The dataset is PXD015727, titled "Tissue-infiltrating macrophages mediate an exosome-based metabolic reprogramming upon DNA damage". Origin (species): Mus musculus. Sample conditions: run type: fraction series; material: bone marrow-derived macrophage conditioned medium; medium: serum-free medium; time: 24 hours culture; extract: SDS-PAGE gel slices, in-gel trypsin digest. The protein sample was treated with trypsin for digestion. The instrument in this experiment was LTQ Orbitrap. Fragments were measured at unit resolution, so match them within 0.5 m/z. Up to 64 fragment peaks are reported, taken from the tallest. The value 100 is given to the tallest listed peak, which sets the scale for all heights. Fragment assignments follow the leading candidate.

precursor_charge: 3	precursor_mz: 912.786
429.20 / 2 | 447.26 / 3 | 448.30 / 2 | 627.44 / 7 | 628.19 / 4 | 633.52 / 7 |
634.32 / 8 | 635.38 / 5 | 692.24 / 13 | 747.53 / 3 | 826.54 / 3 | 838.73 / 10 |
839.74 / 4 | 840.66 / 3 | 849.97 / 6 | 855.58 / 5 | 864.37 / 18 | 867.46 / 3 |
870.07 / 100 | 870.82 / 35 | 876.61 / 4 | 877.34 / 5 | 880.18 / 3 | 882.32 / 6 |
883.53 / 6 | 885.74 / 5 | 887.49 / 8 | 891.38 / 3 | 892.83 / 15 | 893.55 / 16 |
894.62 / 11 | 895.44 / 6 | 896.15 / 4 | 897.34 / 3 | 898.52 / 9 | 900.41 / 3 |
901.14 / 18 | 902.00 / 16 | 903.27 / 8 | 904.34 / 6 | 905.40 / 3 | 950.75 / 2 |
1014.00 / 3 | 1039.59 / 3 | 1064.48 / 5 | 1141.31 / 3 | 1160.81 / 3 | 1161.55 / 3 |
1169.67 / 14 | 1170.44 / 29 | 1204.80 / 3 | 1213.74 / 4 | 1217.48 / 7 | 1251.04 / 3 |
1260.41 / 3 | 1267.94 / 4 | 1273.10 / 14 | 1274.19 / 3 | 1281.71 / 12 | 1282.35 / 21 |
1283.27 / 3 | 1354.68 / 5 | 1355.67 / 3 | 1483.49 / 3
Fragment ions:
692.24  y11++
870.07  y21+++
893.55  b8-H2O+
894.62  b8-H2O+ M+1
1039.59  b9+
1141.31  b18++
1169.67  y19++
1273.10  b21-NH3++ or b21-H2O++
1281.71  b21++
1354.68  b11+
1355.67  b11+ M+1
First choice: EIRPNTTVQWEEVC(+57.02)RPWVSGHR
Match probability: 0.90
Modified residues: carbamidomethylation on C14 | Share of listed intensity explained: 35% | Bonds covered: 6 of 21 | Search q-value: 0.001 | Species: Mus musculus | Observed mass: 2735.336 Da